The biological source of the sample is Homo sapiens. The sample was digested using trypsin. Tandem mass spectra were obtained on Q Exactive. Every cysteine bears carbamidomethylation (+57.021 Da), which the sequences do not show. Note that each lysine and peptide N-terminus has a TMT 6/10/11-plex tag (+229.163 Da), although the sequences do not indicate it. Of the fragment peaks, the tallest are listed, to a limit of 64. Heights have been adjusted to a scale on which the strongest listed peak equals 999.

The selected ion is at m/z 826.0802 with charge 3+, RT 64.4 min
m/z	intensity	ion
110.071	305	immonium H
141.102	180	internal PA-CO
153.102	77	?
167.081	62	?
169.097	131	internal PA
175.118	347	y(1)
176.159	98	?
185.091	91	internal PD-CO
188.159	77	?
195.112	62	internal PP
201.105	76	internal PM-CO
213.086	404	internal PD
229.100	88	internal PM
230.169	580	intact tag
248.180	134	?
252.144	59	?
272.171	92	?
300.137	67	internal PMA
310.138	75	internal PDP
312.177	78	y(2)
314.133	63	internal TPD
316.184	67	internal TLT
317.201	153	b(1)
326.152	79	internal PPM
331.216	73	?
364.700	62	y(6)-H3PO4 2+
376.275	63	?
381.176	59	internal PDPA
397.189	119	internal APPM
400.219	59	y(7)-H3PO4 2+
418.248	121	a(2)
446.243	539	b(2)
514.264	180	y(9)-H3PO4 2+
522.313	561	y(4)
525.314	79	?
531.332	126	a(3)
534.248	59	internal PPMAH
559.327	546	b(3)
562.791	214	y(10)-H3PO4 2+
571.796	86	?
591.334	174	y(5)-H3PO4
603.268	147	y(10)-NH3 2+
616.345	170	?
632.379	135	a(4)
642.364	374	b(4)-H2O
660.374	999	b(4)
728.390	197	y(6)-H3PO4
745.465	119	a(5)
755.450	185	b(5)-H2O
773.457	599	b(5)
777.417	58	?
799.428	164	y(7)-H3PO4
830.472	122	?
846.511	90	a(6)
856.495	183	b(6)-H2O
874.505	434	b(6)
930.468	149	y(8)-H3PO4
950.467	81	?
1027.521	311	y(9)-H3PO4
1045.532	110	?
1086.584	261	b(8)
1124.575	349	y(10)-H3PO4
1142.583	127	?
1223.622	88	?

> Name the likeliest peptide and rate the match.
#1 SELTLTPDPAPPMAHS(+79.97)PLHR, firm, 99%

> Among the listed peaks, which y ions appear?
y1, y2 and y4.